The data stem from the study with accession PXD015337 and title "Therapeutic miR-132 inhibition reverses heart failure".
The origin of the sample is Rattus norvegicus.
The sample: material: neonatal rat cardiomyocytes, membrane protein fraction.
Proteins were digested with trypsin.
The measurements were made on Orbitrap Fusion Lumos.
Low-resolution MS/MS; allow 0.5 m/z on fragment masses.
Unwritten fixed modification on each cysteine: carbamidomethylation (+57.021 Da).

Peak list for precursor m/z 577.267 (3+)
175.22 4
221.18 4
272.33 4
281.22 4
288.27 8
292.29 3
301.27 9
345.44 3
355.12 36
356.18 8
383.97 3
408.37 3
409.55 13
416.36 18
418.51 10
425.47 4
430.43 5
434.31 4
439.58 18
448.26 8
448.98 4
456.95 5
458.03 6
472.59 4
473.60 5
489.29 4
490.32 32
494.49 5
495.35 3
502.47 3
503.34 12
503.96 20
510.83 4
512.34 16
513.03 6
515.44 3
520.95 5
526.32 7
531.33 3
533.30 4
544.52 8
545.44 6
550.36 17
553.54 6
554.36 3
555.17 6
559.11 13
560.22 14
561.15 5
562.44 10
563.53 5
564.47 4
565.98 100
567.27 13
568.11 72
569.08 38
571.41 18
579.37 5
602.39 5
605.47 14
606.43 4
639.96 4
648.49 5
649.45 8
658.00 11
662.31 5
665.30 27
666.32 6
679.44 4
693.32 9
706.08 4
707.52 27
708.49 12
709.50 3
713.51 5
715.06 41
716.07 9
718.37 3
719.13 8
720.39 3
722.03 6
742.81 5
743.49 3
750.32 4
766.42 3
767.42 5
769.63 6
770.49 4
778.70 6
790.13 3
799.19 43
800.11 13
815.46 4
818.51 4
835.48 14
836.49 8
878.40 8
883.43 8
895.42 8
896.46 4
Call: QADHEEGQQQYQLR
Confidence: 99%
Modifications: none; Formula: C71H108N24O27; Monoisotopic mass: 1728.7816 Da; Bond coverage: 7 of 13; Measured neutral mass: 1728.779 Da; Order not fixed by the main ion series: Q1-G7
Labelled peaks: 175.22 y1 | 288.27 y2 | 416.36 y3 | 418.51 y6²⁺ | 503.34 b9-H2O²⁺ | 512.34 b9²⁺ | 562.44 y4-NH3 | 563.53 y4-NH3 iso1 | 571.41 precursor-H2O³⁺ | 579.37 y4 | 658.00 b11²⁺ | 693.32 b6-NH3 | 707.52 y5 | 767.42 b7 | 835.48 y6 | 836.49 y6 iso1 | 895.42 b8 | 896.46 b8 iso1